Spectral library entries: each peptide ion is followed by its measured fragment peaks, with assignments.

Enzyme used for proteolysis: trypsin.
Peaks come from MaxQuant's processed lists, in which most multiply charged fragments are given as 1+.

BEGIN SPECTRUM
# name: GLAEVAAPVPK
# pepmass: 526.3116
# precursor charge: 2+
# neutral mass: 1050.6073
101.071; 15
102.055; 34 = Imm-E
110.071; 35
112.076; 45
120.081; 73
128.070; 18
129.065; 10
129.102; 100 = y1-H2O
130.086; 28 = y1-NH3
131.118; 12
136.076; 97
139.050; 9
141.066; 12
141.102; 11
143.118; 76 = a2
144.081; 11
147.113; 46 = y1
155.082; 16
158.092; 10
159.076; 12
160.042; 8
169.097; 16
169.134; 18
171.092; 12
171.113; 60 = b2
173.092; 22
173.128; 13
175.106; 13
175.121; 51
176.020; 9
178.053; 16
181.061; 20
183.112; 9
183.149; 16
187.071; 14
187.144; 16
197.128; 20
199.070; 10
199.180; 10
201.087; 38
201.123; 18
206.031; 13
210.026; 17
211.144; 15
212.041; 19
215.139; 13
219.149; 10
220.926; 23
221.104; 9
226.118; 13
226.155; 14 = y2-H2O
233.165; 10
240.134; 14 = int. AAP
242.149; 34 = b3
244.165; 90 = y2
249.097; 9
258.144; 14
265.960; 27
282.143; 14 = int. AEV-H2O
282.182; 14
299.173; 11
300.155; 13 = int. AEV
325.186; 9
343.196; 9 = a4
347.949; 16
348.956; 55
371.192; 12 = b4
391.973; 46
400.229; 10
417.258; 36
438.216; 42
440.288; 39 = y4
468.173; 54
486.788; 8
505.169; 23
510.185; 8
511.324; 26 = y5
530.338; 14
543.277; 22
553.300; 13
562.310; 13
580.308; 22
582.371; 45
583.361; 11
652.331; 13
659.379; 22
681.431; 58 = y7
686.378; 10
693.393; 30
707.356; 12
751.392; 13
774.404; 14
775.408; 23
794.443; 30
810.473; 31 = y8
865.461; 12
881.509; 35 = y9
903.443; 30
1050.639; 40
1628.802; 17
END SPECTRUM
Confidence: confident, 99%

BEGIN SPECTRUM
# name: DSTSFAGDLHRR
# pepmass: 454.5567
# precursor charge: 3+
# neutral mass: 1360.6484
101.071; 2
102.055; 1
104.017; 2
110.071; 2 = Imm-H
112.075; 1
112.087; 1 = Imm-R-NH3
115.021; 5
120.081; 16 = Imm-F
129.102; 12
130.050; 2
130.086; 2
131.016; 1
131.081; 3
136.076; 4
142.031; 1
143.016; 1
147.113; 4
157.061; 1
159.076; 3
160.042; 17
165.102; 1
173.129; 1
175.071; 3 = a2
175.119; 5 = y1
176.020; 2
177.102; 1
178.052; 1
194.030; 1
203.066; 1 = b2
204.134; 2
207.113; 1
209.092; 1
210.024; 1
212.040; 3
220.926; 1
223.108; 2
228.171; 1
240.097; 1
244.021; 1
255.065; 1
262.056; 41
265.960; 3
276.133; 2 = int. FAG
291.913; 1
294.028; 100
296.044; 5
305.181; 5
327.438; 1
333.001; 1
333.986; 1
404.258; 2
414.012; 1
475.286; 8
581.363; 5 = y4
586.320; 5
603.344; 6
611.351; 2
654.871; 2
665.369; 2
667.340; 3
731.101; 1
733.391; 2
750.415; 6
753.415; 2 = y6
780.428; 1
785.121; 1
807.435; 5
824.447; 6 = y7
971.515; 8 = y8
1040.536; 2 = y9-H2O
1058.547; 14 = y9
1159.595; 9 = y10
END SPECTRUM
Confidence: confident, 99%

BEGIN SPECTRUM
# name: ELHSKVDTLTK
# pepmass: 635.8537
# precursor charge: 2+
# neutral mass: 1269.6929
101.071; 26
105.066; 5
110.071; 27 = Imm-H
115.050; 3
129.066; 5
129.102; 19 = y1-H2O
130.086; 8 = y1-NH3
136.076; 2
138.065; 2
147.113; 18 = y1
157.061; 4
175.119; 11
178.052; 8
197.128; 2
200.103; 5
210.025; 4
212.041; 5
215.139; 12 = a2
220.927; 4
221.193; 4
225.097; 5
230.150; 5 = y2-H2O
234.090; 7
236.087; 6
246.942; 2
248.160; 24 = y2
252.035; 6
262.085; 10
264.082; 6
269.062; 4
281.062; 8
297.120; 3
322.939; 3
328.161; 5
334.186; 2
353.097; 4
353.192; 2 = int. HSK
362.183; 9 = b3-H2O
379.695; 2
380.194; 19 = b3
392.140; 5
401.710; 4
437.721; 2
449.213; 3 = b4-H2O
458.983; 2
462.186; 2
462.295; 10 = y4
463.177; 10
467.222; 4 = b4
480.268; 3
489.277; 3
495.751; 2
505.788; 9 = y9-H2O++
506.282; 6 = y9-NH3++
575.034; 3
577.311; 7 = y5
590.062; 3
617.841; 6
618.328; 6
627.841; 2
644.348; 2
661.327; 2
676.377; 12 = y6
677.349; 17 = b6-NH3
678.347; 28
679.348; 60
763.411; 2
781.424; 3
784.118; 2
789.382; 3
791.385; 4 = b7-H2O
804.489; 8 = y7
805.389; 2
806.395; 6
807.402; 15
809.407; 10 = b7
861.404; 2
873.481; 3
876.441; 3
877.444; 8
878.445; 33
891.513; 25 = y8
892.489; 7
910.457; 2 = b8
989.470; 4
991.482; 3
1004.485; 2
1005.525; 7 = b9-H2O
1006.507; 13 = b9-NH3
1007.486; 7
1008.501; 9
1023.534; 4 = b9
1028.556; 8
1028.576; 49 = y9
1106.556; 3 = b10-H2O
1124.586; 3 = b10
1141.645; 9 = y10
1189.633; 6
1252.692; 55
1270.699; 100 = prec
END SPECTRUM
Confidence: confident, 99%

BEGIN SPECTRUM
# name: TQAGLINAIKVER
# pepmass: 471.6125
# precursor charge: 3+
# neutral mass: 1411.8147
101.071; 11 = Imm-Q
102.055; 11 = Imm-E
110.071; 15
112.076; 4
115.021; 6
115.087; 5
119.082; 53
120.081; 36
129.066; 5
129.102; 43
130.065; 4
130.086; 12
131.118; 6
136.075; 28
141.102; 4
143.118; 15
144.047; 13
144.081; 6
147.113; 18
155.082; 6
157.133; 8
158.093; 8 = y1-NH3
159.077; 4
159.091; 5
159.113; 5
160.042; 18
171.091; 13
171.113; 8
173.128; 8
175.119; 40 = y1
176.020; 13
178.053; 44
179.037; 8
183.113; 4
183.149; 7
185.128; 6
185.165; 24
186.087; 7
187.108; 4
193.097; 5
195.076; 18
197.128; 9
199.087; 5
199.180; 11
200.139; 5
201.123; 9
210.025; 10
211.144; 6
212.041; 5
212.103; 7 = b2-H2O
213.159; 11
215.139; 9
226.120; 4
228.134; 7
229.119; 4
230.114; 33 = b2
240.134; 5
242.149; 31 = int. AGL
244.164; 7
256.165; 7
258.145; 8
260.041; 10
278.052; 6
288.203; 6
294.027; 9
299.172; 11 = int. INA
311.171; 5
325.184; 11
327.239; 6
353.180; 4
403.230; 15 = y3
406.735; 4 = y7-NH3++
416.259; 4
515.324; 9
531.324; 38 = y4
549.306; 4
584.350; 7
586.369; 29
594.822; 5
601.362; 12
611.330; 4
616.305; 4
644.408; 29 = y5
647.876; 9 = y12-NH3++
685.436; 25
715.449; 31 = y6
730.410; 27
731.391; 8
755.359; 4
812.469; 15 = y7-NH3
829.489; 100 = y7
843.483; 6
924.547; 7
942.576; 16 = y8
943.565; 6
1055.659; 9 = y9
1112.682; 29 = y10
1183.717; 34 = y11
1293.759; 7 = y12-H2O
1334.742; 16
END SPECTRUM
Confidence: confident, 99%